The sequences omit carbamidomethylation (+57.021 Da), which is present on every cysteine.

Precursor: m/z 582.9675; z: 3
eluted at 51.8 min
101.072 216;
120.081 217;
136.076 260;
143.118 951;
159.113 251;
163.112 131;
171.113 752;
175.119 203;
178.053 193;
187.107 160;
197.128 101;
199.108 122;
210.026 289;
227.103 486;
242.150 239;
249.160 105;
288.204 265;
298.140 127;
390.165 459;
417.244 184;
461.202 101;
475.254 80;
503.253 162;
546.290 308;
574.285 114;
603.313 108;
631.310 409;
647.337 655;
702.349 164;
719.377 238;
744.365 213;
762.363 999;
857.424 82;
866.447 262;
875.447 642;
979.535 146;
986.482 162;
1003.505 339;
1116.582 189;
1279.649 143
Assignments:
- 762.363: y6
- 143.118: a2
- 171.113: b2
- 647.337: y5
- 875.447: y7
- 227.103: internal PE
- 390.165: internal PEY
- 631.310: b6
- 1003.505: y8
- 546.290: y4
- 288.204: y2
- 136.076: imm Y
- 242.150: b3
- 101.072: imm Q
- 175.119: y1
- 1116.582: y9
- 417.244: y3
- 986.482: y8-NH3
- 503.253: internal PEYL
- 1279.649: y10
- 298.140: internal APE
- 199.108: internal PE-CO
- 603.313: a6
- 461.202: internal APEY
Possible peptides: {"AVAPEYLQIDTEELR": "very high"}
Mods: none; Molecular formula: C77H123N19O27; Monoisotopic mass: 1745.8836 Da; Explained intensity: 76%; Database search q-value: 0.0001; Neutral mass: 1745.881 Da; Residues the ladder does not order: A1-V2, P4-E5

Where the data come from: The sample was digested using trypsin. Run on Q Exactive, fragmented with HCD.